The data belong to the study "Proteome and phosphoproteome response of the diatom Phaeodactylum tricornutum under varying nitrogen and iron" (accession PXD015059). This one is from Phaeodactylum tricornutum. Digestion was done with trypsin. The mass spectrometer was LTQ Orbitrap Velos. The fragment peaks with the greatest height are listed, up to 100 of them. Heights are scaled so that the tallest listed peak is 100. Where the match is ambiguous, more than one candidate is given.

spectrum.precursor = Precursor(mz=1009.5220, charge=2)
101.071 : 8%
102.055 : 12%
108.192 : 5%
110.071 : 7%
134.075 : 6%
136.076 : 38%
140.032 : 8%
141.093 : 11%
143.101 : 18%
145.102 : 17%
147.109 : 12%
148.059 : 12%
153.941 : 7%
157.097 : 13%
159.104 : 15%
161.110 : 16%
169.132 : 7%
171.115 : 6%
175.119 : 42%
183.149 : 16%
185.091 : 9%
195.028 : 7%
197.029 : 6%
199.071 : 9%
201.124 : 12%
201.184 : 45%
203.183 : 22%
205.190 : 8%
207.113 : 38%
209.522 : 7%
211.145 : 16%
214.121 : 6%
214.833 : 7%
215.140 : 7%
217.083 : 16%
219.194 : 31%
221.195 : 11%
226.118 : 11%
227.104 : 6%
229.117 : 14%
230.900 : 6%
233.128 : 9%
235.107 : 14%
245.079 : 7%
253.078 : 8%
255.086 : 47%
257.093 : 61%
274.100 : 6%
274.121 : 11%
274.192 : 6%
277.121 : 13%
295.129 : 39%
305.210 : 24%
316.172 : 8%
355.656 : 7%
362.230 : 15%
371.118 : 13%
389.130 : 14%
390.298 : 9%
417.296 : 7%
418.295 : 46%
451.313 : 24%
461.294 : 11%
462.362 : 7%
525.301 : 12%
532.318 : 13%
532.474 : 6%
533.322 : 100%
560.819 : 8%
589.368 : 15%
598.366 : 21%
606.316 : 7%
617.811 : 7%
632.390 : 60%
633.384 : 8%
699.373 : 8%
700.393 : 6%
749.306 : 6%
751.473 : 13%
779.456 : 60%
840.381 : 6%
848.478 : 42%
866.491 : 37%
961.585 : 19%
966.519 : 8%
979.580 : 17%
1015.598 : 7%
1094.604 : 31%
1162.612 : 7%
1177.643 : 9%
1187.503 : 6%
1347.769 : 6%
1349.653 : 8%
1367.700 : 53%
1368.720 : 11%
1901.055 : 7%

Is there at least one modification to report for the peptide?
Yes. The peptide carries the following: an iTRAQ 8-plex tag on the N-terminus.

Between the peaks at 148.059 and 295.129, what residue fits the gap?
The residue matching the gap of 147.070 is phenylalanine (F), residue mass 147.068.

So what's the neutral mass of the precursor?
First m/z − 1.00728, then × 2: 2017.029 Da.

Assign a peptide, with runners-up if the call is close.
(itraq8)-IDVFSIDTGDIVGSFE [near certain]

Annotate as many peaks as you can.
533.322 = b(2) | 632.390 = b(3) | 779.456 = b(4) | 1367.700 = b(10) | 418.295 = b(1) | 848.478 = b(5)-H2O | 295.129 = y(2) | 866.491 = b(5) | 1094.604 = b(7) | 305.210 = whole tag | 979.580 = b(6) | 389.130 = int(DTGD) | 277.121 = y(2)-H2O | 148.059 = y(1) | 102.055 = imm(E) | 1177.643 = b(8)-H2O | 390.298 = a(1)